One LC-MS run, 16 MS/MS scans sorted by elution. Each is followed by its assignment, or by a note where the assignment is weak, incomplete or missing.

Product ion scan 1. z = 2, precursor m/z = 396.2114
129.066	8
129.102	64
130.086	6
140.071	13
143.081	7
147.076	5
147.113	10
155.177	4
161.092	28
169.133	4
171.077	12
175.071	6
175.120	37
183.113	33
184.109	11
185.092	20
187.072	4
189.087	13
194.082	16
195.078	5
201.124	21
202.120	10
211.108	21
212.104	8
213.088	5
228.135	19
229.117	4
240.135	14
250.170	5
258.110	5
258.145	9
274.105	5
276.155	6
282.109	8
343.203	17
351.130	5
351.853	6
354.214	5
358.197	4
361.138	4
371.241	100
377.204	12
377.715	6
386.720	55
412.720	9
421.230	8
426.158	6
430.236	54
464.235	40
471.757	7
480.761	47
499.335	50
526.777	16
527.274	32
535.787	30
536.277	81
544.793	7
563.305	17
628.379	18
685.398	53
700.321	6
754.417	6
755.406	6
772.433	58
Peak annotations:
- y1 +K, 147.113
- y2 +E, 276.155
- y3 +T, 377.204
- y4 +S, 464.235
- y5 +V, 563.305
- b2 +EV, 229.117
- y1-18, 129.102
- y1-17, 130.086
- y2-18, 258.145
- b2-18, 211.108
- a2, 201.124
Ranked matches:
1) EVVSTEK (confidence 90%)
Monoisotopic mass: 790.4072 Da
Mass error: +1.3 ppm
Organism: Arabidopsis thaliana

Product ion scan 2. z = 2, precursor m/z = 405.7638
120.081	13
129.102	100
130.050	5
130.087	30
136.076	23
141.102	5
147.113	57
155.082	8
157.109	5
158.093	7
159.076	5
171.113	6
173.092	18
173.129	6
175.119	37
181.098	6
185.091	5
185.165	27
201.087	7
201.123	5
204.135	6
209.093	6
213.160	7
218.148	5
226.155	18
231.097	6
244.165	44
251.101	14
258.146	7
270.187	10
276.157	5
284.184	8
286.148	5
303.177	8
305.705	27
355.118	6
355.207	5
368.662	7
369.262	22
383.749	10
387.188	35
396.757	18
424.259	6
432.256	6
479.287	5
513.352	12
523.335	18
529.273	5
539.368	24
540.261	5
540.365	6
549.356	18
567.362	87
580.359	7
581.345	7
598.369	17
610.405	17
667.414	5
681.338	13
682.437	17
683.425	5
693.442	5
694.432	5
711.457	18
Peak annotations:
- y1 +K, 147.113
- y2 +P, 244.165
- y5 +RPT, 598.369
- y6 +I, 711.457
- b2 +VI, 213.160
- b3 +R, 369.262
- b5 +PT, 567.362
- b5^2, 284.184
- y1-18, 129.102
- y1-17, 130.087
- y2-18, 226.155
- y4-18, 424.259
- y5-18, 580.359
- y5-17, 581.345
- y6-18, 693.442
- y6-17, 694.432
- b5-18, 549.356
- a2, 185.165
- a5, 539.368
- precursor-18^2, 396.757
- internal RPT, 355.207
Ranked matches:
1) VIRPTPK (confidence 95%)
Monoisotopic mass: 809.5123 Da
Mass error: +0.9 ppm

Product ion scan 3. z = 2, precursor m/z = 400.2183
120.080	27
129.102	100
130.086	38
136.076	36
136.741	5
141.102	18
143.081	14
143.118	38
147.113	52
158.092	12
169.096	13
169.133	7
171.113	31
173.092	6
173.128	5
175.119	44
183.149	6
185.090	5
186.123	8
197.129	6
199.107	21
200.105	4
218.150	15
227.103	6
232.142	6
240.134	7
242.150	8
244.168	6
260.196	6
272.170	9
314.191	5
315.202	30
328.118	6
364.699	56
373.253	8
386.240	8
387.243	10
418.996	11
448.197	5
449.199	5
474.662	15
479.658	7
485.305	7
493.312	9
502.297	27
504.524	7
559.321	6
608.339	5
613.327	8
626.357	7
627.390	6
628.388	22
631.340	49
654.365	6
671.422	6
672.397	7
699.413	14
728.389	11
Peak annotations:
- y1 +R, 175.119
- y3 +VV, 373.253
- y4 +E, 502.297
- y5 +E, 631.340
- y6 +P, 728.389
- y6^2, 364.699
- b2 +AP, 169.096
- y1-17, 158.092
- y5-18, 613.327
- a2, 141.102
Ranked matches:
1) APEEVVR (confidence 98%)
Monoisotopic mass: 798.4236 Da
Mass error: -1.9 ppm
Further peaks fit a co-eluting peptide: VAAAVAPAK (2+), giving y1 147.113, b2 171.113, y2 218.150, b3 242.150, y3 315.202, y4 386.240, y5 485.305

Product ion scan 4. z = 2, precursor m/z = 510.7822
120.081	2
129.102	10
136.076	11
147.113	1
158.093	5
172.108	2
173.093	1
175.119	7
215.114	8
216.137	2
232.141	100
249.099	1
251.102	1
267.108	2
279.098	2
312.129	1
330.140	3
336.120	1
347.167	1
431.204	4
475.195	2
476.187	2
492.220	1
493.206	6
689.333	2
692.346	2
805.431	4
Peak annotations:
- y1 +K, 147.113
- y6, 692.346
- y7 +I, 805.431
- b2 +SK, 216.137
- y1-18, 129.102
Ranked matches:
1) SKIESELSK (confidence 90%)
Monoisotopic mass: 1019.5499 Da
Mass error: -0.0 ppm

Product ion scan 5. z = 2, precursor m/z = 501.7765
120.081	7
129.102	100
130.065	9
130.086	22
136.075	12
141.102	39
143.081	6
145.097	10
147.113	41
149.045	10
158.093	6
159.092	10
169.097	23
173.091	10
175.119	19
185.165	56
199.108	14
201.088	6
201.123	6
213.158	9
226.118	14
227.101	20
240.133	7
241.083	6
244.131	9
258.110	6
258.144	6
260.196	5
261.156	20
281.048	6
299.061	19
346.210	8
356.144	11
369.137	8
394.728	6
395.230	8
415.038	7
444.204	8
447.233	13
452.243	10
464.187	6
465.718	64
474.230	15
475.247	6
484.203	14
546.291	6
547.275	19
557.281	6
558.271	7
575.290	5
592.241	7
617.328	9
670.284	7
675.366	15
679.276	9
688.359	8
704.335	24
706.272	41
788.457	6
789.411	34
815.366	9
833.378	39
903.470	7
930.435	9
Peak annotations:
- y1 +K, 147.113
- y5, 547.275
- y6 +K, 675.366
- y7 +L, 788.457
- y7^2, 394.728
- y8 +D, 903.470
- y8^2, 452.243
- y1-18, 129.102
- y1-17, 130.086
- y2-18, 258.144
Ranked matches:
1) VDLKAEAEK (confidence 90%)
Monoisotopic mass: 1001.5393 Da
Mass error: -0.9 ppm
Further peaks fit a co-eluting peptide: APEEQWNK (2+), giving b2 169.097, y2 261.156, y3 447.233, y4 575.290, y5 704.335, y6 833.378, y7 930.435

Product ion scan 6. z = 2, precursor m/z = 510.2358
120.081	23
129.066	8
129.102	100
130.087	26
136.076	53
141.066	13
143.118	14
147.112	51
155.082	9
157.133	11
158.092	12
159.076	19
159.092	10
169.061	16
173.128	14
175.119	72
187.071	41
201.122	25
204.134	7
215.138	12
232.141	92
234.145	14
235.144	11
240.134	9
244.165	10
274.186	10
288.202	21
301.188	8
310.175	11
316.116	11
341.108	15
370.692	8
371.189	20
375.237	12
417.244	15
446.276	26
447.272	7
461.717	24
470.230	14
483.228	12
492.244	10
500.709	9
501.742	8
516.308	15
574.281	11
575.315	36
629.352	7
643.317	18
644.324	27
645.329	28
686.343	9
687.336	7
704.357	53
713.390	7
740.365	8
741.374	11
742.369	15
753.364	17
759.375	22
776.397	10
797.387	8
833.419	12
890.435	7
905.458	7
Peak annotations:
- y1 +R, 175.119
- y2 +V, 274.186
- y3 +T, 375.237
- y4 +A, 446.276
- y5 +E, 575.315
- y6 +E, 704.357
- y8 +GE, 890.435
- b2 +[Acetyl]-SG, 187.071
- b3 +E, 316.116
- y1-17, 158.092
- y6-18, 686.343
- y6-17, 687.336
- b2-18, 169.061
- a2, 159.076
Ranked matches:
1) [Acetyl]-SGEEEATVR (confidence 99%)
Monoisotopic mass: 1018.4567 Da
Mass error: +0.3 ppm

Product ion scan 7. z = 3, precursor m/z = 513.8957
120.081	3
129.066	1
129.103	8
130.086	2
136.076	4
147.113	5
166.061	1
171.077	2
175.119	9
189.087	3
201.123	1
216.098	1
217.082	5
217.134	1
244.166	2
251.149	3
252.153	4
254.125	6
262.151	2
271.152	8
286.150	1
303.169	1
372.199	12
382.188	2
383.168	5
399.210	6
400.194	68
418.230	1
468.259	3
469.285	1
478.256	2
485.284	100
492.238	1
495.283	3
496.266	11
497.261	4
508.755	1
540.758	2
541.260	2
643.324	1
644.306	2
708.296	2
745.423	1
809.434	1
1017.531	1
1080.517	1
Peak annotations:
- y1 +R, 175.119
- y5, 708.296
- y7^2 +FK, 492.238
- y8 +P, 1080.517
- y8^2, 540.758
- b2 +TD, 217.082
- y2-17, 286.150
- a2, 189.087
- immonium F, 120.081
- y8^2+i, 541.260
Ranked matches:
1) TDNEPFKEEM[Oxidation]QR (confidence 90%)
Monoisotopic mass: 1538.6671 Da
Mass error: -1.2 ppm

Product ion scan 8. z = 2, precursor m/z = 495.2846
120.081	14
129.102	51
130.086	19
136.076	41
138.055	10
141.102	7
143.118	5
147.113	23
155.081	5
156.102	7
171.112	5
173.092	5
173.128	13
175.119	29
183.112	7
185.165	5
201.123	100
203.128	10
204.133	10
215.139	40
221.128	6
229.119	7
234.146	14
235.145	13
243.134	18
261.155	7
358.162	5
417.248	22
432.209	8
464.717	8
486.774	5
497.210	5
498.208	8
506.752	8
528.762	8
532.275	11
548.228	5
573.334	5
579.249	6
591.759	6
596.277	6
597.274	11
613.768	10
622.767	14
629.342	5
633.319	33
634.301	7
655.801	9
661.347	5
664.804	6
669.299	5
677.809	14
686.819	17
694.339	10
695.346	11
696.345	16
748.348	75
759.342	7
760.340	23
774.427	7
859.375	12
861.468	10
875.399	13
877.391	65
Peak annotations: no assignments
Ranked matches: unassigned
Some peaks fit a peptide that may have been co-isolated: IEDTDLER (2+), giving y1 175.119, b2 243.134, b3 358.162, y3 417.248, y4 532.275, y5 633.319, y6 748.348, y7 877.391

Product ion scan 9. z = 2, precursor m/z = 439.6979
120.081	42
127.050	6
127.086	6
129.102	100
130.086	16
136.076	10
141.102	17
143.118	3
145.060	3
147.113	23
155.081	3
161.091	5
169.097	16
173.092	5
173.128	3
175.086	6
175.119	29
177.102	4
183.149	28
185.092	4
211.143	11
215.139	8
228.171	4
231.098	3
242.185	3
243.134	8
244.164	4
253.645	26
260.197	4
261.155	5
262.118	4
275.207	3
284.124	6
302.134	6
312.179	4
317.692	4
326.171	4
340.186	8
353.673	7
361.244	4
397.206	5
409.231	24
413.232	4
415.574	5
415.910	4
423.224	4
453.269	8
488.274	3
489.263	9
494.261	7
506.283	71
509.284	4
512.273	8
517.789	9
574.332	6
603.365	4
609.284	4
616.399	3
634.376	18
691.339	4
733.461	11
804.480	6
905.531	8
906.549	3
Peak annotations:
- y1 +K, 147.113
- y5, 609.284
- y6^2 +P, 353.673
- y1-18, 129.102
- y1-17, 130.086
- a2, 145.060
- immonium F, 120.081
Ranked matches:
1) GDPEDAFK (confidence 90%)
Monoisotopic mass: 877.3818 Da
Mass error: -0.6 ppm
Further peaks fit a co-eluting peptide: APIETAVKPPHR (3+), giving b2 169.097, y1 175.119, y2 312.179, y3 409.231, y4 506.283, b5 512.273, y5 634.376, y7 804.480, y8 905.531

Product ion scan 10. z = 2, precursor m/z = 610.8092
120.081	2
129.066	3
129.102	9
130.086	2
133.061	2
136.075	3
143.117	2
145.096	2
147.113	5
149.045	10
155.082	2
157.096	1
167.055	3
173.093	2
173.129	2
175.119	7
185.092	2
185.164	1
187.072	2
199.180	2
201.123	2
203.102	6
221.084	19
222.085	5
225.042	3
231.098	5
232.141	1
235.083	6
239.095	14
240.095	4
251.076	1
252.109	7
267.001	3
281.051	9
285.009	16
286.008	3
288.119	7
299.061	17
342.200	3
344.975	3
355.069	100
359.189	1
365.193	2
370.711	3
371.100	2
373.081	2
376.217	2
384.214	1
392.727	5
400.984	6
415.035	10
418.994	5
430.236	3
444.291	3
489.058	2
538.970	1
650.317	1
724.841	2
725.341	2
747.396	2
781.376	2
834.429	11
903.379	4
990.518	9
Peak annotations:
- y1 +R, 175.119
- y2 +G, 232.141
- y4 +IV, 444.291
- y7 +STD, 747.396
- y8 +S, 834.429
- y10 +GV, 990.518
- b2 +TE, 231.098
- b3 +G, 288.119
- y7-18^2, 365.193
- a2, 203.102
Ranked matches:
1) TEGVSSTDIVGR (confidence 90%)
Monoisotopic mass: 1219.6044 Da
Mass error: -0.5 ppm
Organism: Arabidopsis thaliana

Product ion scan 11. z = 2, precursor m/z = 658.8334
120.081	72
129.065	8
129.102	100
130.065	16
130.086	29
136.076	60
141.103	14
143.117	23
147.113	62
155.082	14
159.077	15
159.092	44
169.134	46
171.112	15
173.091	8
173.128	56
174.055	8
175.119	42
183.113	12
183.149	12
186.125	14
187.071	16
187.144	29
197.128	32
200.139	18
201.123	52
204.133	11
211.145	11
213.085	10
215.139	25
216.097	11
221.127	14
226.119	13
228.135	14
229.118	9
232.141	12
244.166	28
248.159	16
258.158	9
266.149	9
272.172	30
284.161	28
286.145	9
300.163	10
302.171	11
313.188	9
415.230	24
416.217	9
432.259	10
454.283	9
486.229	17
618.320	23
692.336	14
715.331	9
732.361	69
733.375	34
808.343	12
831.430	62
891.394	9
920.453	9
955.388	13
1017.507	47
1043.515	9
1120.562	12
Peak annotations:
- y1 +R, 175.119
- y2 +G, 232.141
- y4 +SI, 432.259
- y6 +GE, 618.320
- y7 +N, 732.361
- y8 +V, 831.430
- y8^2, 416.217
- y9 +W, 1017.507
- b2 +GE, 187.071
- b4 +IW, 486.229
- y4-17, 415.230
- y7-17, 715.331
- a2, 159.077
- immonium W, 159.092
Ranked matches:
1) GEIWVNGESIGR (confidence 99%)
Monoisotopic mass: 1315.6521 Da
Mass error: +0.1 ppm

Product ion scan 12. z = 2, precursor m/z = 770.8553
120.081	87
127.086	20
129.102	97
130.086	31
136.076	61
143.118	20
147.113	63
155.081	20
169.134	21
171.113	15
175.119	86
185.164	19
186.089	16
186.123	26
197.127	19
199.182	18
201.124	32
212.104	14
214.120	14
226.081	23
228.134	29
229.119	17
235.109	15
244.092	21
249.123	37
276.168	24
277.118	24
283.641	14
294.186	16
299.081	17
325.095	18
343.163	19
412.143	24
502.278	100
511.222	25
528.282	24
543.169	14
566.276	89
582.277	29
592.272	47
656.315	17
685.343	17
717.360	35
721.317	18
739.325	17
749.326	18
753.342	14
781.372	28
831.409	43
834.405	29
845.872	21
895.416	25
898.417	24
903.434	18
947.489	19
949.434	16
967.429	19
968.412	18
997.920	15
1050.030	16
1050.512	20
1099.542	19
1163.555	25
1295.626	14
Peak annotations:
- y1 +K, 147.113
- y6, 592.272
- y7 +M[Oxidation], 739.325
- y9 +DI, 967.429
- y11 +PV, 1163.555
- y11^2, 582.277
- b2 +EF, 277.118
- b8, 949.434
- y1-18, 129.102
- y1-17, 130.086
- y6-64, 528.282
- y11-64, 1099.542
- a2, 249.123
- internal PGG, 212.104
- immonium F, 120.081
Ranked matches:
1) EFTPVDIM[Oxidation]PGGSM[Oxidation]K (confidence 90%)
Monoisotopic mass: 1539.6949 Da
Mass error: +0.7 ppm

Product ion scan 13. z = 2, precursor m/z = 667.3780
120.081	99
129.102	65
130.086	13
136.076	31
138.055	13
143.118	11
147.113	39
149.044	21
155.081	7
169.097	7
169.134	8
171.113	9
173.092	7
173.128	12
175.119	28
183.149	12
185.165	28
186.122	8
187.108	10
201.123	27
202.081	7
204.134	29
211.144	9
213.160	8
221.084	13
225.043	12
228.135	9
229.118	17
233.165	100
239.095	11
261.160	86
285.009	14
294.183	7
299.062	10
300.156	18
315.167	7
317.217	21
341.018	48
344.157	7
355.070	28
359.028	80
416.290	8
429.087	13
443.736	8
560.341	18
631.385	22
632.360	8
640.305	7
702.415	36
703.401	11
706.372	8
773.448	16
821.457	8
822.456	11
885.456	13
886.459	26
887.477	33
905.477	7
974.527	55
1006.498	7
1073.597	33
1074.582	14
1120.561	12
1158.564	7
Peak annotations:
- y1 +K, 147.113
- y2 +G, 204.134
- y3 +I, 317.217
- y4 +V, 416.290
- y6 +GS, 560.341
- y7 +A, 631.385
- y8 +A, 702.415
- y9 +A, 773.448
- y11 +SN, 974.527
- y12 +V, 1073.597
- b2 +FL, 261.160
- y1-18, 129.102
- y1-17, 130.086
- y2-18, 186.122
- y2-17, 187.108
- a2, 233.165
- internal IG-28, 143.118
- internal IG, 171.113
- internal LV-28, 185.165
- internal SN, 202.081
- internal LV, 213.160
- internal AGSV, 315.167
- internal SNAA, 344.157
- immonium F, 120.081
Ranked matches:
1) FLVSNAAAGSVIGK (confidence 99%)
Monoisotopic mass: 1332.7402 Da
Mass error: +1.0 ppm

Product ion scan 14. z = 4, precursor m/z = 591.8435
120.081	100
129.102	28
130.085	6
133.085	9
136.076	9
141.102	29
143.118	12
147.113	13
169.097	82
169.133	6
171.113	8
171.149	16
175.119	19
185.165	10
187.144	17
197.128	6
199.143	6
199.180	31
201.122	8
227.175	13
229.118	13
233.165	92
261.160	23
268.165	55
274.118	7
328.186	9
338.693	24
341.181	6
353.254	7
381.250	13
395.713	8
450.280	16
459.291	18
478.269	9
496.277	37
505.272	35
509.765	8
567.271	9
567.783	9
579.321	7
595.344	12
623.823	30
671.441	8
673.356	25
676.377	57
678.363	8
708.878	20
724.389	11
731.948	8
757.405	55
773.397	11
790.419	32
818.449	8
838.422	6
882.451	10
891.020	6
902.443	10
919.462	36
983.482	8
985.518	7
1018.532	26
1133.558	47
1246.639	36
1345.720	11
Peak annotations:
- y1 +K, 147.113
- y4 +PSK, 459.291
- y6 +VL, 671.441
- y14^2, 731.948
- y18^2, 891.020
- b2 +LI, 227.175
- y1-18, 129.102
- y1-17, 130.085
- a2, 199.180
- immonium F, 120.081
Ranked matches:
1) LIIDEGGGFPDKPVAAIVLPSKK (confidence 90%)
Monoisotopic mass: 2363.3464 Da
Mass error: -0.7 ppm
Organism: Arabidopsis thaliana
Further peaks fit a co-eluting peptide: IFPAVLDVENPEFKR (3+), giving y1 175.119, b2 261.160, y3 450.280, y4 579.321, y5 676.377, y6 790.419, y7 919.462, y8 1018.532, y9 1133.558, y10 1246.639

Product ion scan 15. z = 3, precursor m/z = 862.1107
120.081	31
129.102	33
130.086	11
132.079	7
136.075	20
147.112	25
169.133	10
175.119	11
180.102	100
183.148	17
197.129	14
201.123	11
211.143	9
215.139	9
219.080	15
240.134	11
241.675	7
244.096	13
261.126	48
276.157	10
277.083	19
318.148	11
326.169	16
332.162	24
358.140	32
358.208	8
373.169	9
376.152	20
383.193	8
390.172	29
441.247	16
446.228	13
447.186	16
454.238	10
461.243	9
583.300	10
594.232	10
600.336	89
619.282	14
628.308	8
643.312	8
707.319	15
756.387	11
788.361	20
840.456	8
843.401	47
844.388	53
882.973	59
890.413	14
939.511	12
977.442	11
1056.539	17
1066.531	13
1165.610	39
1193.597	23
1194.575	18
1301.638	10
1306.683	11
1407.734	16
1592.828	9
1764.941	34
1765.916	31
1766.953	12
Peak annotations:
- y1 +K, 147.112
- y2 +E, 276.157
- y5 +PIN, 600.336
- y9, 1056.539
- y10 +H, 1193.597
- y11 +I, 1306.683
- y12 +T, 1407.734
- y15 +PFL, 1764.941
- y15^2, 882.973
- y16^2 +I, 939.511
- b2 +IM[Oxidation], 261.126
- b3 +E, 390.172
- b6 +VM[Oxidation]A, 707.319
- y1-18, 129.102
- y1-17, 130.086
- y3-17, 373.169
- b2-64, 197.129
- b6-64, 643.312
- internal VM[Oxidation]A, 318.148
- internal ENN, 358.140
- immonium F, 120.081
Ranked matches:
1) IM[Oxidation]EVM[Oxidation]AIPFLTIHENNVPINEK (confidence 99%)
Monoisotopic mass: 2583.3077 Da
Mass error: +1.0 ppm

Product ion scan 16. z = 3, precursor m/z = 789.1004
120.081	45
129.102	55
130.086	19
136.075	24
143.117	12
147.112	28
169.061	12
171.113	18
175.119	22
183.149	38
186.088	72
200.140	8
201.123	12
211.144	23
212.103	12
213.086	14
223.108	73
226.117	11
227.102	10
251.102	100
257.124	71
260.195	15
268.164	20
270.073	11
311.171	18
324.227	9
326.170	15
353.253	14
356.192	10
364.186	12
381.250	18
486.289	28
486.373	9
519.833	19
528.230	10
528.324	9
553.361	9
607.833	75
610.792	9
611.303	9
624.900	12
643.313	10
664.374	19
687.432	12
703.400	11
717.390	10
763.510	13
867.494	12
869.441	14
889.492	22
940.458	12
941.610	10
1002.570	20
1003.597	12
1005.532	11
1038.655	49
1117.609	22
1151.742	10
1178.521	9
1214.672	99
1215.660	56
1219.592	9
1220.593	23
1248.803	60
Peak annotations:
- y1 +K, 147.112
- y2 +L, 260.195
- y4 +PE, 486.289
- y8, 941.610
- y9 +P, 1038.655
- y9^2, 519.833
- y10 +L, 1151.742
- y11 +P, 1248.803
- y11^2, 624.900
- b2 +AN, 186.088
- b3 +A, 257.124
- b4 +V, 356.192
- y1-18, 129.102
- y1-17, 130.086
- y16-18^2, 867.494
- b2-17, 169.061
- internal LPL, 324.227
Ranked matches:
1) ANAVEEDTSSLPLPTLLKPELK (confidence 90%)
Monoisotopic mass: 2364.2788 Da
Mass error: +0.2 ppm

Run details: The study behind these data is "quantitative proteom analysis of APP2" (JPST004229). Origin (species): Arabidopsis thaliana. The study examines how Rubisco large subunit (RbcL) in Arabidopsis is processed at its N-terminus by chloroplast aminopeptidases (MetAP1C, AMPP2) and the acetyltransferase GNAT7. It asks how disrupting this pathway affects Rubisco assembly, stimulation and stability. This dataset is a quantitative proteome analysis related to AMPP2. Protease used: trypsin. Tandem mass spectra were obtained on Orbitrap Exploris 480 by means of HCD fragmentation.